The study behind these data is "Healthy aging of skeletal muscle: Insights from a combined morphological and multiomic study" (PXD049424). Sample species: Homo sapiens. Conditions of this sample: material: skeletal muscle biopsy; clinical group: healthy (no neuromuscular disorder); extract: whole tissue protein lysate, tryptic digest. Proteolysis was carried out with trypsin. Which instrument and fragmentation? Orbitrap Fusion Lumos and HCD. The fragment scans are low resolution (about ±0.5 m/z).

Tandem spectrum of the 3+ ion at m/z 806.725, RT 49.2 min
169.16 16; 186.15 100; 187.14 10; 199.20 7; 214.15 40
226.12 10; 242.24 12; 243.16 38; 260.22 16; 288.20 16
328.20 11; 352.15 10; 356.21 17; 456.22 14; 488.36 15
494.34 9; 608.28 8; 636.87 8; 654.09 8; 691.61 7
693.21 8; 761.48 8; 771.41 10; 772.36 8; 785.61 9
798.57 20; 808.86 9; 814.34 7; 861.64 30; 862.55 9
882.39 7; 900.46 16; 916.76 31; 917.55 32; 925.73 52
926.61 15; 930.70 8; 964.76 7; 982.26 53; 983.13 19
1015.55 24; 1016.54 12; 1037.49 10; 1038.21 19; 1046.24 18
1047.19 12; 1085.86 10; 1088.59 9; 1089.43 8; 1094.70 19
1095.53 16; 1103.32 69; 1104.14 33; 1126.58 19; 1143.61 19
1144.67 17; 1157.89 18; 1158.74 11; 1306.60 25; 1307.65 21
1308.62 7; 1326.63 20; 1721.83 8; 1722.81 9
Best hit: NVNQIQSDNVYKDEYNSFLK
Est. probability: 0.99
Explained intensity: 57%
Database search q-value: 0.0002
Protein match: Nebulin (NEB, P20929)
Position in protein: 1426-1445
Species: Homo sapiens
Order not fixed by the main ion series: N1-V2, S7-V10, S17-F18, L19-K20
Explained peaks: 260.22 is y2, 494.34 is y4, 608.28 is y5, 771.41 is y6, 900.46 is y7, 1015.55 is y8, 1143.61 is y9, 1306.60 is y10, 654.09 is y10^2, 1721.83 is y14, 861.64 is y14^2, 925.73 is y15^2, 982.26 is y16^2, 1046.24 is y17^2, 1103.32 is y18^2, 214.15 is b2, 328.20 is b3, 456.22 is b4, 242.24 is y2-18, 243.16 is y2-17, 1126.58 is y9-17, 693.21 is b12-18^2, 186.15 is a2, 1016.54 is y8 13C, 1144.67 is y9 13C, 1307.65 is y10 13C, 1722.81 is y14 13C